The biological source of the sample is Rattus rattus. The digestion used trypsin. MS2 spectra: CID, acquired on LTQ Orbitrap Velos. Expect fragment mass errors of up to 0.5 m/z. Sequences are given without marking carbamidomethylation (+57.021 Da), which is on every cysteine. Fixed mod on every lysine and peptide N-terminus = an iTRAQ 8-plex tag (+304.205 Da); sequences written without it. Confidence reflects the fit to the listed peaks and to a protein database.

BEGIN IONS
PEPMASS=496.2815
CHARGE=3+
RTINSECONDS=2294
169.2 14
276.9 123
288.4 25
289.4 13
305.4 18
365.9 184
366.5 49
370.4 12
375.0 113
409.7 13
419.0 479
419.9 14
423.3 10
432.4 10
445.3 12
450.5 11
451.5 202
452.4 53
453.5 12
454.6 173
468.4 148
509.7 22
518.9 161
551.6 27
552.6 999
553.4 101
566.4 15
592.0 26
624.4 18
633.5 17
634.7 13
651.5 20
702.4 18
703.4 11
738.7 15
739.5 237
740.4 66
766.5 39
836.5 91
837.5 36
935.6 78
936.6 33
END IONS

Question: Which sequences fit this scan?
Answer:
  FGDDPVTK: firm

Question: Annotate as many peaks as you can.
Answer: 276.9 y2++ | 365.9 y4-H2O++ | 375.0 y4++ | 419.0 b5++ | 451.5 y1 | 452.4 b1 | 453.5 b1 13C | 468.4 b6++ | 552.6 y2 | 651.5 y3 | 739.5 b4 | 740.4 b4 13C | 836.5 b5 | 837.5 b5 13C | 935.6 b6 | 936.6 b6 13C

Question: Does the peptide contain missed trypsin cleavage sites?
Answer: No site was missed.